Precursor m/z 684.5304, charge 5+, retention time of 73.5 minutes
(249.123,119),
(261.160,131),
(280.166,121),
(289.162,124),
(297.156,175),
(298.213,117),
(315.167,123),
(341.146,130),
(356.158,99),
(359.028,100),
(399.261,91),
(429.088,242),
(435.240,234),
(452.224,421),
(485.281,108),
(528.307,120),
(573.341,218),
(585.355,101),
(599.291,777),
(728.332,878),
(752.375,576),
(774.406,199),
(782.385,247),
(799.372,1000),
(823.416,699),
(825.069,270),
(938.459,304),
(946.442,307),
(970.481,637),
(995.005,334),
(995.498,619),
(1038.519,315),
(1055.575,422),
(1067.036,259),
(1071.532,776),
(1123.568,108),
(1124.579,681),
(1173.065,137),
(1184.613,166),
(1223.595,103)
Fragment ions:
289.16,y2 +NR
452.22,y3 +Y
599.29,y4 +F
728.33,y5 +E
799.37,y6 +A
946.44,y7 +F
938.46,b16++
995.01,b17++ +I
1038.52,b18++ +S
1067.04,b19++ +G
825.07,b22+++ +PNE
356.16,y5-NH3++
341.15,internal PNE
995.50,b17++ 13C
Possible identities:
#1 DLYDDKDGLRKEELNAISGPNEFAEFYNR: 0.90
PTMs: none
Elemental formula: C150H224N40O52
Monoisotopic mass: 3417.6113 Da
Mass error: +1.3 ppm
Matched intensity: 46%
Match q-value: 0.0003
Protein's organism: Mus musculus
Measured neutral mass: 3417.616 Da
Order taken from the database: D1-A16, P20-E22, N28-R29

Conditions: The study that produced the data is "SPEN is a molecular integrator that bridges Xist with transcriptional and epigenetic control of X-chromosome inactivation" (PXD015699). The sample is from Mus musculus. Sample conditions: material: nuclear extract; extract: GFP-trap immunoprecipitate. The proteins were cleaved with trypsin. Acquisition details: instrument Q Exactive HF-X, fragmentation HCD.